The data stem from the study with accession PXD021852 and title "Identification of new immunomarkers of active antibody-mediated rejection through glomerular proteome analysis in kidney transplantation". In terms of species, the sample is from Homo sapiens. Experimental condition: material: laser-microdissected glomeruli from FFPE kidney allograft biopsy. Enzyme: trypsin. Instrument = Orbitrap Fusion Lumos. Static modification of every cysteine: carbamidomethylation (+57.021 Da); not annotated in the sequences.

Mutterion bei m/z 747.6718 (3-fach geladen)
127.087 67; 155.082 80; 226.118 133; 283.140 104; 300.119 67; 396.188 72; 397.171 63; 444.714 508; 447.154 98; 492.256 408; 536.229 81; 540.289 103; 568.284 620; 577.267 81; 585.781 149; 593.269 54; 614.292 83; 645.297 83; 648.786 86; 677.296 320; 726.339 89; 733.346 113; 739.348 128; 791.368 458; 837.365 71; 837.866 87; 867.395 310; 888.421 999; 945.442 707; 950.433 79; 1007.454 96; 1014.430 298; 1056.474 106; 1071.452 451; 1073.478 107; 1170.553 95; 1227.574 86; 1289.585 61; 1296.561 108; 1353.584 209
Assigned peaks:
y4+	492.256
y7+ +P[+15.9949]GE	791.368
y7++	396.188
y8+ +P	888.421
y8++	444.714
y9+ +G	945.442
y11+ +PQ	1170.553
y11++	585.781
y12+ +G	1227.574
y12++	614.292
y16++	837.365
b6+	568.284
b9+ +P[+15.9949]GE	867.395
b10+ +M[+15.9949]	1014.430
b11+ +G	1071.452
b11++	536.229
b13+ +PQ	1296.561
b13++	648.786
b14+ +G	1353.584
b14++	677.296
y10-NH3+	1056.474
y11-NH3++	577.267
b10-CH4SO+	950.433
b11-CH4SO+	1007.454
b14-CH4SO+	1289.585
a6+	540.289
p-CH4SO+++	726.339
internal GP-CO	127.087
internal GP	155.082
internal PQ	226.118
internal GPQ	283.140
internal P[+15.9949]GE	300.119
internal PP[+15.9949]GE	397.171
internal P[+15.9949]GEM[+15.9949]	447.154
y16++ 13C	837.866
Peptide call: RGP[+15.9949]P[+15.9949]GAP[+15.9949]GEM[+15.9949]GPQGPP[+15.9949]GEP[+15.9949]GFR 35%
Precursor neutral mass: 2239.994 Da